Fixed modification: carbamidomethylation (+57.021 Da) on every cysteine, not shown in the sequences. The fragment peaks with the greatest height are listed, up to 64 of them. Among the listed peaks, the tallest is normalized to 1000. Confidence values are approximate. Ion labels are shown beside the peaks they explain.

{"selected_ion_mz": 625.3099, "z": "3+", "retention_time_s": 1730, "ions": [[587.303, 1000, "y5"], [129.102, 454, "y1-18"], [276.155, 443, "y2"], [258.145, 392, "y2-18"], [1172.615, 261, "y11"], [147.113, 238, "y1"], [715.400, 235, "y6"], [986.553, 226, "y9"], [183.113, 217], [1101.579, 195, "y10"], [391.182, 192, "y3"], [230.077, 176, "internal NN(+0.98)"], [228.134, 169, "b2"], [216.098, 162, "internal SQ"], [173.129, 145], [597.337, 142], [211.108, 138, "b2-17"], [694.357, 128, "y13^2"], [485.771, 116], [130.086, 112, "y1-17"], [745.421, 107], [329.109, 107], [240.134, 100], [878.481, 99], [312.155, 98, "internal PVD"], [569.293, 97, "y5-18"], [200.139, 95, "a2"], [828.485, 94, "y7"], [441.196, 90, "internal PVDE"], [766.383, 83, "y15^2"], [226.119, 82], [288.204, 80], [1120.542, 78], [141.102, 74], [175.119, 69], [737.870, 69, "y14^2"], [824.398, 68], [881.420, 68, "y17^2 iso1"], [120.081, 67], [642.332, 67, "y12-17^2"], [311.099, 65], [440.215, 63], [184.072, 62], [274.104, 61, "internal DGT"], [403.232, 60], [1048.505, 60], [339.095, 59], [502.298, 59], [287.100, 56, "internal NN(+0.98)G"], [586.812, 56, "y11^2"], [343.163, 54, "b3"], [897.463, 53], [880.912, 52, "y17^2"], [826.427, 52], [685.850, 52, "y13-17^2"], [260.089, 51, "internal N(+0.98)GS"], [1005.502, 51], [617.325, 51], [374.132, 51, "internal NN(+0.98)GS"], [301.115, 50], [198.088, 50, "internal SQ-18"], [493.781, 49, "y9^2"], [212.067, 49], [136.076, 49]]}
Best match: INN(+0.98)GSSQADGTLKPVDEK, 0.99
Monoisotopic mass: 1872.9065 Da; Precursor error: +0.7 ppm; Matched intensity: 71%; Source protein: Calcium-activated potassium channel subunit alpha-1 (KCNMA1, Q12791)

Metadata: Species: Homo sapiens. Cleavage enzyme: trypsin. Fragmented using HCD.